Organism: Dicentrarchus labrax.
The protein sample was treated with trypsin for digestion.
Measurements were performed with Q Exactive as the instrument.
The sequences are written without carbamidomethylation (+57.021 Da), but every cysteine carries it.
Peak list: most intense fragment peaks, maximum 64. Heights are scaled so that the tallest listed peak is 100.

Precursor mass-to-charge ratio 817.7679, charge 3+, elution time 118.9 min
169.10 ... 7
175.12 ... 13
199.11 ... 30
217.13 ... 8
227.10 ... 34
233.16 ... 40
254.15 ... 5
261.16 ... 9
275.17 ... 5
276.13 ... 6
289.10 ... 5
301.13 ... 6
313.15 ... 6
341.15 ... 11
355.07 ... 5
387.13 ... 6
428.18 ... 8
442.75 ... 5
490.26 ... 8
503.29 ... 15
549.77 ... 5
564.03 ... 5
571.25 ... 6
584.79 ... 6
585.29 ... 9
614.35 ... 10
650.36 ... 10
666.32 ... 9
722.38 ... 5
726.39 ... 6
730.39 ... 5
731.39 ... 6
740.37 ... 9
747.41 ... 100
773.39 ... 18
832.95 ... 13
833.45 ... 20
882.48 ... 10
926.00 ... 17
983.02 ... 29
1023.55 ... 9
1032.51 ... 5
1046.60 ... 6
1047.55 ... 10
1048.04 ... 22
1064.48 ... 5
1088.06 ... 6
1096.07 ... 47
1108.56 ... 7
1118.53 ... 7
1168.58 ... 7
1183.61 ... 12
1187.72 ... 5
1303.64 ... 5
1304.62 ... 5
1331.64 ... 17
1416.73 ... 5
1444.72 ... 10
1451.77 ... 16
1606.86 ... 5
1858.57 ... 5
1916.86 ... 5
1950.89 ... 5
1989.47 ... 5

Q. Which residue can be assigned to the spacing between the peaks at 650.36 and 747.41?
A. They sit 97.05 apart, and that matches proline (P) (residue mass 97.05).

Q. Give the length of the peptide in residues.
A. 22 residues.

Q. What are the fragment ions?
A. 175.12: y1, 503.29: y5, 650.36: y6, 747.41: y7, 1451.77: y13, 726.39: y13 2+, 832.95: y15 2+, 882.48: y16 2+, 926.00: y17 2+, 983.02: y18 2+, 1047.55: y19 2+, 1096.07: y20 2+, 261.16: b2, 730.39: y7-NH3, 233.16: a2, 199.11: int. PE-CO, 227.10: int. PE, 341.15: int. PEN, 428.18: int. PENS, 833.45: y15 2+ iso1, 1048.04: y19 2+ iso1

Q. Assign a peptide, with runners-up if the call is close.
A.
1. FLPENSVGRPPYAYIPFSAGLR (0.99)

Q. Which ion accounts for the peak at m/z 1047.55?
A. That's y19 2+ at m/z 1047.55, in other words the last 19 residues (ENSVGRPPYAYIPFSAGLR), charge 2+.

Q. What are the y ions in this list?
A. y1, y5, y6, y7, y13, y15, y16, y17, y18, y19 and y20.